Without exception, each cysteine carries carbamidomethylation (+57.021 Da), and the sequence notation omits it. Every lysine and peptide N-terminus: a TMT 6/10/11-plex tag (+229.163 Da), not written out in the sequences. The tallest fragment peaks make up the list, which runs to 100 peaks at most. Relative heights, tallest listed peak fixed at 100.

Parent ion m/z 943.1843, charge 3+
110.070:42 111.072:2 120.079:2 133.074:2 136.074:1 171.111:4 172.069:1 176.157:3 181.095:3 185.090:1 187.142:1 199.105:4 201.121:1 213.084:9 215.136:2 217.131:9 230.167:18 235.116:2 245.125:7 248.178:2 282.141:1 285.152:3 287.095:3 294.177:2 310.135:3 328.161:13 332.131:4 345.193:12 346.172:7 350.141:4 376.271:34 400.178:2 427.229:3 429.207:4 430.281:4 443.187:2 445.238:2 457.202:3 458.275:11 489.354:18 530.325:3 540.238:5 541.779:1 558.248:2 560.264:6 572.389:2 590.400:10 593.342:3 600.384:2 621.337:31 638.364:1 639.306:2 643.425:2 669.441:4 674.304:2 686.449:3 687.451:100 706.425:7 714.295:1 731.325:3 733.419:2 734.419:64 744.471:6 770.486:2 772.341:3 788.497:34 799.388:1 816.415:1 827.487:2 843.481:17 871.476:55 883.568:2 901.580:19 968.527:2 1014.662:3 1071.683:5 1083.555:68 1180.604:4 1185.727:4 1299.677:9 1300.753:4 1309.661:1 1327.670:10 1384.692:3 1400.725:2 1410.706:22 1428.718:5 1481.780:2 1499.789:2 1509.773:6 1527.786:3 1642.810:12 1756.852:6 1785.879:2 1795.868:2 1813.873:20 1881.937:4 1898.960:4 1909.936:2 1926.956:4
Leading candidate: DIYLHPDPFTVDNGLLTPTLK (confident, 99%)
Modified residues: only the fixed ones
Calculated mass: 2826.5573 Da
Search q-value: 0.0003
Species: Nematostella vectensis
Precursor neutral mass: 2826.531 Da
Assigned peaks:
imm(H) 110.070
imm(H) M+1 111.072
imm(F) 120.079
imm(Y) 136.074
int(GL) 171.111
int(NG) 172.069
int(TP-H2O) 181.095
int(PD-CO) 185.090
int(LT-CO) 187.142
int(TP) 199.105
int(TV) 201.121
int(PD) 213.084
int(LT) 215.136
int(PF-CO) 217.131
intact tag 230.167
int(HP) 235.116
int(PF) 245.125
int(NGL) 285.152
int(DNG) 287.095
int(PDP) 310.135
int(PFT-H2O) 328.161
b1 345.193
int(PFT) 346.172
int(HPD) 350.141
y1 376.271
int(DNGL) 400.178
a2 430.281
int(PFTV) 445.238
int(PDPF) 457.202
b2 458.275
y2 489.354
int(PDPFT) 558.248
int(PFTVD) 560.264
y3-H2O 572.389
y3 590.400
a3 593.342
b3 621.337
y4-H2O 669.441
int(PFTVDN) 674.304
y4 687.451
a4 706.425
b4 734.419
y5-H2O 770.486
y5 788.497
a5 843.481
b5 871.476
y6-H2O 883.568
y6 901.580
b6 968.527
y7 1014.662
y8 1071.683
b7 1083.555
b8 1180.604
y9 1185.727
a9 1299.677
y10 1300.753
b9-H2O 1309.661
b9 1327.670
a10 1400.725
b10-H2O 1410.706
b10 1428.718
a11 1499.789
b11-H2O 1509.773
b11 1527.786
b12 1642.810
b13 1756.852
a14 1785.879
b14-H2O 1795.868
b14 1813.873
a15 1898.960
b15-NH3 1909.936
b15 1926.956

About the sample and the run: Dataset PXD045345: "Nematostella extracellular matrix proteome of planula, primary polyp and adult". The sample originates from Nematostella vectensis. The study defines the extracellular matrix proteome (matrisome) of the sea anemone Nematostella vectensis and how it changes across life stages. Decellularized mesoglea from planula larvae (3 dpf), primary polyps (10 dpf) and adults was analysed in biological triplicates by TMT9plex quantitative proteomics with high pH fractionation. The proteins had been digested by trypsin. MS used: Q Exactive.